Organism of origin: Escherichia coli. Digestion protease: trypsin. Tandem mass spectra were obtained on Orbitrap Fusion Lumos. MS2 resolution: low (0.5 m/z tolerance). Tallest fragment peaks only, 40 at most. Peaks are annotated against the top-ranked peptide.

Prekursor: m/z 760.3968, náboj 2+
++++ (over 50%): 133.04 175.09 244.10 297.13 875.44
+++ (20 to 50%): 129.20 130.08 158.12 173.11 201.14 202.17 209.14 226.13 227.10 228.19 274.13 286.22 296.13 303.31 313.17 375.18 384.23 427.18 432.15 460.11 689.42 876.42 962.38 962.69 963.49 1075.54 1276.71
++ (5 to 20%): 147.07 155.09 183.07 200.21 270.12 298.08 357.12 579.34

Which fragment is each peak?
{"158.12": "y1-17", "175.09": "y1", "226.13": "b2-18", "244.10": "b2", "286.22": "y2-17", "303.31": "y2", "313.17": "b3-18", "427.18": "b4-18", "579.34": "y4", "689.42": "y5-18", "875.44": "y7", "876.42": "y7 M+1", "962.38": "y8", "1075.54": "y9", "1276.71": "y11"}

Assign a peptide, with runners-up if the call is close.
DQSNLSPAQYLKR
Probability: 99%

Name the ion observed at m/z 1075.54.
You are looking at y9 at m/z 1075.54, which corresponds to the last 9 residues (LSPAQYLKR), charge 1+.

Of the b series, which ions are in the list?
b2.

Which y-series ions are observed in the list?
y1, y2, y4, y7, y8, y9 and y11.

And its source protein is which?
Uncharacterized protein YdiH (ydiH, P64477), residues 18 to 30.